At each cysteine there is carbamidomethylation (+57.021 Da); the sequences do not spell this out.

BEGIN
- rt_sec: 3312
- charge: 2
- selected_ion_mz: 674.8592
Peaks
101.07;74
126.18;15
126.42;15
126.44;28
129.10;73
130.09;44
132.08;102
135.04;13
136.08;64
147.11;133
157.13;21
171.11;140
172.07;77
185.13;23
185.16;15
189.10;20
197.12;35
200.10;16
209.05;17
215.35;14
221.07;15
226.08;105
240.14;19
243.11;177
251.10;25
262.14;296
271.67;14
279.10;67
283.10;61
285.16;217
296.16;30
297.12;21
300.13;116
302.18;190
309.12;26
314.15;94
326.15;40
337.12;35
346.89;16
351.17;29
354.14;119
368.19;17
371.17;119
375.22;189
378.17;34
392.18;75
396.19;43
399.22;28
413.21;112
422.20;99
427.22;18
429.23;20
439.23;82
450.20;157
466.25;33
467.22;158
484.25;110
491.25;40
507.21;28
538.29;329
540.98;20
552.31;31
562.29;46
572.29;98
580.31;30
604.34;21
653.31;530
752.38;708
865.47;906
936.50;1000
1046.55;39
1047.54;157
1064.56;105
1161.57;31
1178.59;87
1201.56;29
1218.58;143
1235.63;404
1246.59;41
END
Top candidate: IGNQALVDYLDK - 99%
Modified residues: none
Calculated mass: 1347.7034 Da
Cleavages seen: 11 of 11
Species: Sordaria macrospora
Measured neutral mass: 1347.704 Da
Order not shown by the fragments: none
Matched peaks: 101.07 (Imm-Q), 129.10 (y1-H2O), 130.09 (y1-NH3), 136.08 (Imm-Y), 147.11 (y1), 157.13 (internal-AL-CO), 171.11 (b2), 172.07 (internal-GN), 185.13 (internal-AL), 200.10 (internal-QA), 243.11 (internal-NQ), 251.10 (internal-DY-CO), 262.14 (y2), 279.10 (internal-DY), 285.16 (b3), 300.13 (internal-GNQ), 314.15 (internal-NQA), 371.17 (internal-GNQA), 375.22 (y3), 378.17 (internal-VDY), 392.18 (internal-DYL), 396.19 (b4-NH3), 399.22 (internal-ALVD), 413.21 (b4), 466.25 (b5-H2O), 467.22 (b5-NH3), 484.25 (b5), 491.25 (internal-LVDY), 507.21 (internal-DYLD), 538.29 (y4), 580.31 (b6-NH3), 653.31 (y5), 752.38 (y6), 865.47 (y7), 936.50 (y8), 1046.55 (y9-H2O), 1047.54 (y9-NH3), 1064.56 (y9), 1161.57 (y10-NH3), 1235.63 (y11)

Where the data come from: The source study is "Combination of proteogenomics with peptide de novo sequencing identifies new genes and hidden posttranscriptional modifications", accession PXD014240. Origin (species): Sordaria macrospora. Experimental condition: strain: R19027 (wild type); genotype: wild type; genome: PRJNA391581; material: mycelium; time: 7 days; medium: BMM liquid medium; method: trypsin digestion, pH 8. Digestion of the proteins employed trypsin.